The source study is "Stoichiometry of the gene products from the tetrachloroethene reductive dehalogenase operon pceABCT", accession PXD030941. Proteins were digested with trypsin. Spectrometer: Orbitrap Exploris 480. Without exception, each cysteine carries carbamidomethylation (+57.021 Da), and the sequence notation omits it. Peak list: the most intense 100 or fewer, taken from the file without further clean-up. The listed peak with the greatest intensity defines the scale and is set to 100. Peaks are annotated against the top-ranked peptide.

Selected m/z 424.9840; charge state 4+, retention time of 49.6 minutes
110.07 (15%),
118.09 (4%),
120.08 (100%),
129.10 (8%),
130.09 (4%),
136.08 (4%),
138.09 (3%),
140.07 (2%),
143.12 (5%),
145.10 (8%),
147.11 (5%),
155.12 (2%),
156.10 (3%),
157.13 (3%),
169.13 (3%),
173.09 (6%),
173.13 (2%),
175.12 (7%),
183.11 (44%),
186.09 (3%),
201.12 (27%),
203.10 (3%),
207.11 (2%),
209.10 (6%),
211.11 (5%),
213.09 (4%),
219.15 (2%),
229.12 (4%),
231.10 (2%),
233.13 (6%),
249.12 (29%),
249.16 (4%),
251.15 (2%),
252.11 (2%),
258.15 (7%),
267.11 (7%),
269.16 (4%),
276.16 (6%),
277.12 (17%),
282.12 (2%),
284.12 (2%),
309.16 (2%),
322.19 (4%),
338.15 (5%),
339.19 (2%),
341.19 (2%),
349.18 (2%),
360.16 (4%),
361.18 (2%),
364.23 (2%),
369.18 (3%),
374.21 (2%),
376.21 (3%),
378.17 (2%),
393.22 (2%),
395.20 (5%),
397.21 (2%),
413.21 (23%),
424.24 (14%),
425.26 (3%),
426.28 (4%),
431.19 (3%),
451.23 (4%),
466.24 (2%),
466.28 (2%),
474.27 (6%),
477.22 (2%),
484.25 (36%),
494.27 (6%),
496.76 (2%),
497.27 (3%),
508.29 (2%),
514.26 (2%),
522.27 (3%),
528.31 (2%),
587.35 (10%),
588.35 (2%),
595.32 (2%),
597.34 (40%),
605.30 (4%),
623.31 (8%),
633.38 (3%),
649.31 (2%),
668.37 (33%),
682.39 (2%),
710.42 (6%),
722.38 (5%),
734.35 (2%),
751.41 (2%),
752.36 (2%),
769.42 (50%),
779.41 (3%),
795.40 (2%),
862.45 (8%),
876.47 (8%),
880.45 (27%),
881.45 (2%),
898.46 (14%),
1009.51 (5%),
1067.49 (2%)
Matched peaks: [(147.11, "y1 +K"), (138.09, "y2 2+ +Q"), (528.31, "y5 +GPV"), (779.41, "y8 +GGH"), (876.47, "y9 +P"), (595.32, "y12 2+ +VDV"), (397.21, "y12 3+"), (282.12, "b3 +GSH"), (395.20, "b4 +L"), (508.29, "b5 +L"), (722.38, "b7 +VD"), (129.10, "y1-H2O"), (130.09, "y1-NH3"), (258.15, "y2-NH3"), (110.07, "imm. H")]
Potential peptides: {"GSHLLVDVPGGHGPVQK": 0.90}
Modified residues: none
Chemical formula: C75H121N23O22
Theoretical neutral mass: 1695.9057 Da
Error: +0.7 ppm
Bond coverage: 9 of 16
Measured neutral mass: 1695.907 Da